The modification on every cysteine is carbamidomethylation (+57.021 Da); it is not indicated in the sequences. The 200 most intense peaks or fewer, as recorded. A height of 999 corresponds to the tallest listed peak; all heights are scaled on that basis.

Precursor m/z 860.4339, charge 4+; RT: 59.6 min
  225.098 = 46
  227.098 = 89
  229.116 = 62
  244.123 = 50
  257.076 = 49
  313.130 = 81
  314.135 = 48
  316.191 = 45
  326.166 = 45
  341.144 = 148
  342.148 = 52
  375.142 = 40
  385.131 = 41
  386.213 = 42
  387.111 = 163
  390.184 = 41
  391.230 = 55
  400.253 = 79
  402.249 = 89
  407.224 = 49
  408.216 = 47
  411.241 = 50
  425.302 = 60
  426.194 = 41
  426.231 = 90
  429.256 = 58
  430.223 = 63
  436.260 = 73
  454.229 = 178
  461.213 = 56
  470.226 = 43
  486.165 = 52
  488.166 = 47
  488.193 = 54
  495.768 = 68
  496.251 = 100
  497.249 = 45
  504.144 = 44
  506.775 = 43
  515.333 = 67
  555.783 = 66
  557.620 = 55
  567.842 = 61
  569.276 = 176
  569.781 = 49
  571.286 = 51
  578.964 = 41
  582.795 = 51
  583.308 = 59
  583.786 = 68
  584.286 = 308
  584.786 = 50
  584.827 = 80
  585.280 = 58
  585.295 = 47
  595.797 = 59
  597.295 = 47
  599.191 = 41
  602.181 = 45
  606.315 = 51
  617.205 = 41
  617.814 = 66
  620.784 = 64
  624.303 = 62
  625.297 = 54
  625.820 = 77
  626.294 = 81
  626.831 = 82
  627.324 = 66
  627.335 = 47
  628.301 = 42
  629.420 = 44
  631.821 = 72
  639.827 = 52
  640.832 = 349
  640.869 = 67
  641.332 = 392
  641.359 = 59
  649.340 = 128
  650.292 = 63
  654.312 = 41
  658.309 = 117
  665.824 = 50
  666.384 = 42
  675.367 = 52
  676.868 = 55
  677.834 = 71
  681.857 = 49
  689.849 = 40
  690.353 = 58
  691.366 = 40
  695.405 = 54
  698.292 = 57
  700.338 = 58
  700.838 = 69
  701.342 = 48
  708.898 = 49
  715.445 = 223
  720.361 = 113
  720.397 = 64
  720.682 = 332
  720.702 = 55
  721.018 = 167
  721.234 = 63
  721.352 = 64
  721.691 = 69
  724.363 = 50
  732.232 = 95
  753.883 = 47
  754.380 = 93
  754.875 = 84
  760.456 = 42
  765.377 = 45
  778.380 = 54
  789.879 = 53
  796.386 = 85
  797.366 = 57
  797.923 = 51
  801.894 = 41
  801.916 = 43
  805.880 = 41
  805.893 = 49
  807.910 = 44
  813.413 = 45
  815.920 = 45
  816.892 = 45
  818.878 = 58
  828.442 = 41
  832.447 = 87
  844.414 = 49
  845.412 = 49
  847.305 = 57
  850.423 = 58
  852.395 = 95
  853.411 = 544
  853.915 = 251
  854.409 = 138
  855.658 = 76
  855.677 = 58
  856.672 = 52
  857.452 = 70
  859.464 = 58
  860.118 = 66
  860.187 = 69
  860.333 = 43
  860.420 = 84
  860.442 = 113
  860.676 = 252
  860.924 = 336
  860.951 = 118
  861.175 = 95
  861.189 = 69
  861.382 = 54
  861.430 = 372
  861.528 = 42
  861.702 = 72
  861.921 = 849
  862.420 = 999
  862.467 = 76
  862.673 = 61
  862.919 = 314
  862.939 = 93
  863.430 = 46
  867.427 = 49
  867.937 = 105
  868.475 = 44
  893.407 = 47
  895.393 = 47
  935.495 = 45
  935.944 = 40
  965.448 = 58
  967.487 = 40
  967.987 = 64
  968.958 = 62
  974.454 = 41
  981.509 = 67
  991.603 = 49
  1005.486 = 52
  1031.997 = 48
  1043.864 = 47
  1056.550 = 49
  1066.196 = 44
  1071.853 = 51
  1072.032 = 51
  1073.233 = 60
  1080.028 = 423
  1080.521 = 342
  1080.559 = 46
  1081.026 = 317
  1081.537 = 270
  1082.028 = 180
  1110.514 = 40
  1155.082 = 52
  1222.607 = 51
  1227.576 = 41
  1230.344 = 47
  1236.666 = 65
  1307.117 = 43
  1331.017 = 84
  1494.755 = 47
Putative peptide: DLPFWPPKEGIYSHPESTTSLHKPSFPSEK (possible)
Identified fragments: b7 853.411, y19^2 1080.028, b11^2 isotope 641.332, b11^2 640.832, y19^2 isotope 1080.521, prec^4 2nd isotope 860.924, y19^2 2nd isotope 1081.026, b10^2 584.286, y19^2 3rd isotope 1081.537, prec^4 isotope 860.676, b7 isotope 854.409, y19^3 720.361, prec^4 3rd isotope 861.175, prec^4 860.420, b11-H2O^2 631.821, b8 981.509, b9^2 555.783, b2 229.116, y19^3 isotope 720.702, b10^2 isotope 584.786, y9 1056.550, b3 326.166

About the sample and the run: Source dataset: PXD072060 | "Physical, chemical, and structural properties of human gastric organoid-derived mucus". The study covers Homo sapiens and Sus scrofa domesticus. Experimental condition: material: bioengineered gastric mucus (organoid air-liquid interface monolayer); strain: gastric organoid. Proteolytic enzyme: trypsin. Measured on Bruker Daltonics timsTOF series.